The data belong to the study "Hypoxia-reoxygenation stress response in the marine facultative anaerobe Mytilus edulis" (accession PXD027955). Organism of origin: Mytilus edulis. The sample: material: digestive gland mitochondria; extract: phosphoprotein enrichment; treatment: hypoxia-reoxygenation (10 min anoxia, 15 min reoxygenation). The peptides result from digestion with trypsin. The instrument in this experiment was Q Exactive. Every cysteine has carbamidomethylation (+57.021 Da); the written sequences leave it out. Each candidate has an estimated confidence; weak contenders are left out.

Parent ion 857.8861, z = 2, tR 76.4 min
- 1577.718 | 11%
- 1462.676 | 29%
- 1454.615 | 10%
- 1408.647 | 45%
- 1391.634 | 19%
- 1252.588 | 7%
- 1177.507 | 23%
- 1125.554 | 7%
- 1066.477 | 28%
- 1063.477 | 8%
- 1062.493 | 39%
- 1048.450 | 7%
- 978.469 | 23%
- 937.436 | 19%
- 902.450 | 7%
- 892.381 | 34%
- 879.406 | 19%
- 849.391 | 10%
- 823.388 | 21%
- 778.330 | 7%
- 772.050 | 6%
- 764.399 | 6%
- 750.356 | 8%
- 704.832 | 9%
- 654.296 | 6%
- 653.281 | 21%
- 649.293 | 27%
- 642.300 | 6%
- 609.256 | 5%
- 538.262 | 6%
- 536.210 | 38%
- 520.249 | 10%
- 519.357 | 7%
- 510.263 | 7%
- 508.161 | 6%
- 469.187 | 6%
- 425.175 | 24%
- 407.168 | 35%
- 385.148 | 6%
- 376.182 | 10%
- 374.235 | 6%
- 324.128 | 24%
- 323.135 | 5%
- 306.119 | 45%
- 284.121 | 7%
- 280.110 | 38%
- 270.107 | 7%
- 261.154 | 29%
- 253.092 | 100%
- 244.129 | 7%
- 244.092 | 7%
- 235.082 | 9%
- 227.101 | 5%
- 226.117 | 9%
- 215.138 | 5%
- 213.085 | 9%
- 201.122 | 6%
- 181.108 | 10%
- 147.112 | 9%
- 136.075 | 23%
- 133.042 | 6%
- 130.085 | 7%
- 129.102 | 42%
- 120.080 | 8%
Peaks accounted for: 147.112: y1 +K; 261.154: y2 +N; 376.182: y3 +D; 536.210: y4 +C; 649.293: y5 +L; 778.330: y6 +E; 892.381: y7 +N; 1062.493: y9 +GL; 1177.507: y10 +D; 1391.634: y12 +TI; 1462.676: y13 +A; 1577.718: y14 +D; 253.092: b2 +HD; 324.128: b3 +A; 425.175: b4 +T; 538.262: b5 +I; 653.281: b6 +D; 823.388: b8 +GL; 937.436: b9 +N; 1066.477: b10 +E; 1454.615: b13 +LCD; 129.102: y1-H2O; 130.085: y1-NH3; 244.129: y2-NH3; 235.082: b2-H2O; 306.119: b3-H2O; 407.168: b4-H2O; 520.249: b5-H2O; 1048.450: b10-H2O; 510.263: a5; 215.138: internal TI; 244.092: internal NE; 133.042: immonium C(cam)
Best match: HDATIDGLNELCDNK (prob. 0.99)
PTMs: only the fixed ones
Calculated monoisotopic mass: 1713.7628 Da
Error: -3.0 ppm
Matched intensity: 68%
Backbone bonds with an ion: 13 of 14
Measured neutral mass: 1713.758 Da